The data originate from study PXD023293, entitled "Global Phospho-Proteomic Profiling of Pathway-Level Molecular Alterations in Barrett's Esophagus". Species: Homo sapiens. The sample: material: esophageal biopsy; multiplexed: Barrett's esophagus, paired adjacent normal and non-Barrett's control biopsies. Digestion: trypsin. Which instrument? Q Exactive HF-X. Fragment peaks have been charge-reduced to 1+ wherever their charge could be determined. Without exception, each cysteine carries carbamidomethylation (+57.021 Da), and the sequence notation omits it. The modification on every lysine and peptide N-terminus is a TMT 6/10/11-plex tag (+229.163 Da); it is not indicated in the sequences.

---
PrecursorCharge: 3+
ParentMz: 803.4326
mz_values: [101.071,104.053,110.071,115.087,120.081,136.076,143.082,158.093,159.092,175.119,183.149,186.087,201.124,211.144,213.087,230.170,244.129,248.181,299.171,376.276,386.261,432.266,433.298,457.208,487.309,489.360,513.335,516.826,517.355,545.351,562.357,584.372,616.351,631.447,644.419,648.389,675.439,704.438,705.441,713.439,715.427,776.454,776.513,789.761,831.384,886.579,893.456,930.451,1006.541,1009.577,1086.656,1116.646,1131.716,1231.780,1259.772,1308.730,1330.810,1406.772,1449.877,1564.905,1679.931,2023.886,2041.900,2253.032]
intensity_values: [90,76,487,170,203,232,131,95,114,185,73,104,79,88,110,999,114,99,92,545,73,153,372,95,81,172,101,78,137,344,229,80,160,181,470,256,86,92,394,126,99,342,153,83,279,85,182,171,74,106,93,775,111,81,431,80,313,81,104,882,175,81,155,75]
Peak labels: y1 +K = 376.276, y2 +W = 562.357, y3 +I = 675.439, b5 = 831.384, b6 +V = 930.451, immonium H = 110.071, immonium F = 120.081, immonium W = 159.092, cleaved tag = 230.170
Assignment: DGWENVPPFDHPLIWK (prob. 90%)
Error: +1.2 ppm
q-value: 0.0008
Source protein: Serine dehydratase-like (SDSL, Q96GA7)
Residues: 134-149
Protein's organism: Homo sapiens
Residues whose order the peaks leave open: D1-N5, P7-L13